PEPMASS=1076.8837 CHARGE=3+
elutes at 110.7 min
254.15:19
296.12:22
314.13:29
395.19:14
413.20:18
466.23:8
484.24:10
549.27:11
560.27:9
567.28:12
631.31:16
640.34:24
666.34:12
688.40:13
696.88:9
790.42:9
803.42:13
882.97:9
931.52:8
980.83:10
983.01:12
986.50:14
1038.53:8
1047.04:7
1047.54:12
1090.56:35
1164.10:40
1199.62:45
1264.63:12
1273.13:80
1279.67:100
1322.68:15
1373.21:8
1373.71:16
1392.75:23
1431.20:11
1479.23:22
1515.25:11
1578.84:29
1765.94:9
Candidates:
  VTAPDTVFAFSQAESVWLPNHKDVLETAR [secure, 99%]
Mods: none
Monoisotopic mass: 3227.6251 Da
Matched intensity: 90%
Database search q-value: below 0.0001
Source protein: Pyruvate dehydrogenase (E1 subunit beta) (BATR1942_05065, A0ABN3ZBK5)
Peaks accounted for: 254.15 = b3-H2O | 296.12 = PDT-H2O internal | 314.13 = PDT internal | 413.20 = PDTV internal | 466.23 = b5-H2O | 484.24 = b5 | 560.27 = PDTVF internal | 567.28 = b6-H2O | 631.31 = PDTVFA internal | 640.34 = y11^2 | 666.34 = b7-H2O | 688.40 = y6 | 696.88 = y12^2 | 803.42 = y7 | 882.97 = y15^2 | 931.52 = y8 | 983.01 = y17^2 | 986.50 = y26^3 | 1038.53 = y18-NH3^2 | 1047.04 = y18^2 | 1047.54 = y18^2 isotope | 1090.56 = y19^2 | 1164.10 = y20^2 | 1199.62 = y21^2 | 1264.63 = b12 | 1273.13 = y22^2 | 1279.67 = y11 | 1322.68 = y23^2 | 1373.21 = y24^2 | 1373.71 = y24^2 isotope | 1392.75 = y12 | 1479.23 = y26^2 | 1578.84 = y13

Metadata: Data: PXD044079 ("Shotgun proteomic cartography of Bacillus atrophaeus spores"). Species sampled: Bacillus atrophaeus ATCC 9372. The digestion used trypsin. Spectrometer: Q Exactive HF.